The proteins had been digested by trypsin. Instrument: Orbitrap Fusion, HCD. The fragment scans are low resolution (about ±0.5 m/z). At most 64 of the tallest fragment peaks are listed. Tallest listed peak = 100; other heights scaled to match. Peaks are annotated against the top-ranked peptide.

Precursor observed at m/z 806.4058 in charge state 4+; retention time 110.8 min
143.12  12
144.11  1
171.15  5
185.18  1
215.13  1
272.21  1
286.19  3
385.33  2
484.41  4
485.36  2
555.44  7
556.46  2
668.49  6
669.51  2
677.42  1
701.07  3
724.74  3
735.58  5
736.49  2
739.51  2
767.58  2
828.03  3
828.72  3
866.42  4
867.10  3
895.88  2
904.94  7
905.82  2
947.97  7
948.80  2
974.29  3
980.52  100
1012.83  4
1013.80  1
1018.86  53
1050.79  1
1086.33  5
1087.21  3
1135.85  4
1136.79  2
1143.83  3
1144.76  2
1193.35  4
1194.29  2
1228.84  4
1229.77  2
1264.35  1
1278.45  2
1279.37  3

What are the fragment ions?
ion	m/z
y2	272.21
y3	385.33
y4	484.41
y5	555.44
y6	668.49
y7	767.58
b2	171.15
b3	286.19
b20²⁺	1193.35
b21²⁺	1228.84
a2	143.12
y4+i	485.36
y5+i	556.46
y6+i	669.51

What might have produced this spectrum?
1. AVDPEDDFQREMSFYRQAQAAVLAVLPR (confidence 0.99)

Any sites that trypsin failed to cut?
2 skipped, after R10 and R16.

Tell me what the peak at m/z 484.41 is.
Peak m/z 484.41 -> y4: the last 4 residues (VLPR), charge 1+.